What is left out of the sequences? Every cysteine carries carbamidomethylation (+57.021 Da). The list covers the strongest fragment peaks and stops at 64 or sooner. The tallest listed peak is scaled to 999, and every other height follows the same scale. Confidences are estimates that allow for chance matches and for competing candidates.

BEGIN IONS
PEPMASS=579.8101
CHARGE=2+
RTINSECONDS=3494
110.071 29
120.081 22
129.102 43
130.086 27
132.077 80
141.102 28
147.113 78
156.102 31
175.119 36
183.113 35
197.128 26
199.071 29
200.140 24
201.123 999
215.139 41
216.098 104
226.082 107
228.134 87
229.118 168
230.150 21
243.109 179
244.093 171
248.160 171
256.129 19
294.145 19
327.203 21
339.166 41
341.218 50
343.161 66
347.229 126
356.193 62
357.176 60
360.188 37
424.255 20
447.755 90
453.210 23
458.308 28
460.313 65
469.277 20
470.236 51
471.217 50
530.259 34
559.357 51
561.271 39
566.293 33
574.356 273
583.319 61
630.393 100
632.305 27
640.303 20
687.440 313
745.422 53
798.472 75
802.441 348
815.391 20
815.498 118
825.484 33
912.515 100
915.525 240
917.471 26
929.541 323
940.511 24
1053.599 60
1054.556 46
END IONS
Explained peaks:
175.119,y1
216.098,a2
226.082,b2-H2O
244.093,b2
339.166,b3-H2O
357.176,b3
458.308,y4
559.357,y5
630.393,y6
745.422,y7
802.441,y8
915.525,y9
First choice: NELGDATAIVR
Chance of being right: 0.99
Could also be: none
Elemental formula: C48H83N15O18
Calculated mass: 1157.6041 Da
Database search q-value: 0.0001
Protein: Advillin (Avil, O88398)
Species: Mus musculus
Order taken from the database: N1-E2, A8-V10

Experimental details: The sample was taken from Mus musculus. Conditions of this sample: strain: Min6; material: pancreatic beta cell line cells; treatment: anti-Flag pull-down; extract: Flag immunoprecipitation eluate. Digestion enzyme: trypsin. Acquisition: HCD on Orbitrap Fusion Lumos.